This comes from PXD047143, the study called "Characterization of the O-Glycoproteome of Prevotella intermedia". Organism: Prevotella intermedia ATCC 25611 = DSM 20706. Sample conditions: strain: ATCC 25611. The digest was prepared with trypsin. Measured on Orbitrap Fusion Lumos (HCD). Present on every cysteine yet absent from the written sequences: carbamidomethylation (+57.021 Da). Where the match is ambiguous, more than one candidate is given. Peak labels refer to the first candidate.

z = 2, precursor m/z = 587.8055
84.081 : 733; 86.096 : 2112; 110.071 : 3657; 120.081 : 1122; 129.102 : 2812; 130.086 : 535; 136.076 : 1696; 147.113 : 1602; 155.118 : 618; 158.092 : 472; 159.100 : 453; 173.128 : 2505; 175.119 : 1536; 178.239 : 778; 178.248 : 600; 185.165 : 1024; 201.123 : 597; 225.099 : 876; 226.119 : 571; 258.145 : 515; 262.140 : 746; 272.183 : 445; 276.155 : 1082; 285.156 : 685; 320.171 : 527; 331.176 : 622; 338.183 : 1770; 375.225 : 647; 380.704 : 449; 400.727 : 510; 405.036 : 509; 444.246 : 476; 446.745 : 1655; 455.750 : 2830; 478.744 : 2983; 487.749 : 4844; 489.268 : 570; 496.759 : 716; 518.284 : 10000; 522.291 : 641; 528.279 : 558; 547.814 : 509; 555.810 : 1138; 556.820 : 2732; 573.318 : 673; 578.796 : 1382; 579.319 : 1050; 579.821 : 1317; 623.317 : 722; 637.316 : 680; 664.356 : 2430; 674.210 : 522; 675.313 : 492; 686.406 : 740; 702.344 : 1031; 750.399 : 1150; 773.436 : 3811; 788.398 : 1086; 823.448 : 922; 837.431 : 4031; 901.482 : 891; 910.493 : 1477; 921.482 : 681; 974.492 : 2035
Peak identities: y1+ +R (175.12), y5+ (637.32), y6+ +L (750.40), y7+ +S (837.43), y8+ +H (974.49), y8++ (487.75), b2+ +TV (201.12), b3+ +H (338.18), y1-NH3+ (158.09), y5-CH4SO+ (573.32), y6-CH4SO+ (686.41), y7-CH4SO+ (773.44), y8-CH4SO+ (910.49), y8-CH4SO++ (455.75), y8-H2O++ (478.74), y9-H2O++ (528.28), b3-H2O+ (320.17), a2+ (173.13), precursor-CH4SO++ (555.81), precursor-H2O++ (578.80), Imm-L/I (86.10), Imm-H (110.07)
First choice: TVHSLLM[+15.9949]AMR, fair, 65%; or TVHSLLMAM[+15.9949]R, speculative, 30%
The peaks do not settle the modification site.
Protein match: Aspartate carbamoyltransferase (pyrB, A0A2A6ECV3) | Position in protein: 163-172 | Taxon: Prevotella intermedia